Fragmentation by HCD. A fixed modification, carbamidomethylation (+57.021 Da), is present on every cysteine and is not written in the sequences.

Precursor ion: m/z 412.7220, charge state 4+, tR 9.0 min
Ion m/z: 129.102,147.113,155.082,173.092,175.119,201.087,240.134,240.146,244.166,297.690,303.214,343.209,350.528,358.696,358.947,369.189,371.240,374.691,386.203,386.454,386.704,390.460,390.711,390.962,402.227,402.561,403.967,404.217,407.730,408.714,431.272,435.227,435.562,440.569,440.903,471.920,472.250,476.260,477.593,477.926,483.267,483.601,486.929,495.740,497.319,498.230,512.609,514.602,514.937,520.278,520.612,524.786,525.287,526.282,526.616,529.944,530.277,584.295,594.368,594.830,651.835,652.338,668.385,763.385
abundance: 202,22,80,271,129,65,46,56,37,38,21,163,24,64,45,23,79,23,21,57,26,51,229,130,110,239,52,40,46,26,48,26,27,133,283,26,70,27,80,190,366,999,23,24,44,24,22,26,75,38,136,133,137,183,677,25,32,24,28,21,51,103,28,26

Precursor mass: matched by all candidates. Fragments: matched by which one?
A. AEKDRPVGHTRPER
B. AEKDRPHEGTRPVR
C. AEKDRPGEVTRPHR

Choice B, AEKDRPHEGTRPVR.

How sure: 99%
Fragment annotation: y12 3+ at 483.267; a2 at 173.092; y13 3+ at 526.282; y6 2+ at 343.209; y9 2+ isotope at 525.287; y9 2+ at 524.786; y11 3+ at 440.569; y1 at 175.119; y10 3+ at 402.227; y3 at 371.240; b2 at 201.087; y11-NH3 2+ at 651.835; y7 2+ at 407.730; y6-NH3 at 668.385; y8 2+ at 476.260; b7-H2O 2+ at 408.714; internal-DRP at 369.189